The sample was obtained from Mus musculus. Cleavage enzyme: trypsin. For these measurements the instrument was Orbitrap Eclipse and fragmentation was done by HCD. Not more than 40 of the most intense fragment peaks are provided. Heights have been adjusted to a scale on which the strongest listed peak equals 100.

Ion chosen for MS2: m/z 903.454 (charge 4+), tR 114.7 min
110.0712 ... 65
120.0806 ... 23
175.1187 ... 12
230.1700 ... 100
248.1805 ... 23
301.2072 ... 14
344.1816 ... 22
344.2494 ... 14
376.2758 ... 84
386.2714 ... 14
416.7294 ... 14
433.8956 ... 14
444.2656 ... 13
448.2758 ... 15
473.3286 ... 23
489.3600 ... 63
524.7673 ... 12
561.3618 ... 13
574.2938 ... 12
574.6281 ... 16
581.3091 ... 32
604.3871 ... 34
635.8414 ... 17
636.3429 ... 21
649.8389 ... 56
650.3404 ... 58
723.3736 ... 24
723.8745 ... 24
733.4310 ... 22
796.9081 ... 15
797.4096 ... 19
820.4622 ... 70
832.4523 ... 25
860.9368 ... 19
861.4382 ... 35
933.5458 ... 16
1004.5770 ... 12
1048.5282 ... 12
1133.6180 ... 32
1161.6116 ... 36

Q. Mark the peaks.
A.
- 376.2758: y1
- 489.3600: y2
- 604.3871: y3
- 733.4310: y4
- 820.4622: y5
- 933.5458: y6
- 1004.5770: y7
- 1133.6180: y8
- 386.2714: b1
- 832.4523: b5
- 416.7294: b5 2+
- 1048.5282: b7
- 524.7673: b7 2+
- 1161.6116: b8
- 581.3091: b8 2+
- 649.8389: b9 2+
- 723.3736: b10 2+
- 796.9081: b11 2+
- 860.9368: b12 2+
- 574.2938: b12 3+
- 110.0712: immonium H
- 120.0806: immonium F
- 230.1700: whole tag
- 574.6281: b12 3+ isotope
- 650.3404: b9 2+ isotope
- 723.8745: b10 2+ isotope
- 797.4096: b11 2+ isotope
- 861.4382: b12 2+ isotope

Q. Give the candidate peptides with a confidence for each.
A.
* [TMT6plex]-RPYADESLHFFQIGQESNEEAISEDLK[TMT6plex], very strong, 98%

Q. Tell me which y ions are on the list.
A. y1, y2, y3, y4, y5, y6, y7 and y8.

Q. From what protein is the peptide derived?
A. Ankyrin-2 (Ank2, Q8C8R3), residues 3079 to 3105.

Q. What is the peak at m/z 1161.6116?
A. The ion at m/z 1161.6116 is b8, corresponding to the first 8 residues (RPYADESL), charge 1+.

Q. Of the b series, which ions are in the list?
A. b1, b5, b7, b8, b9, b10, b11 and b12.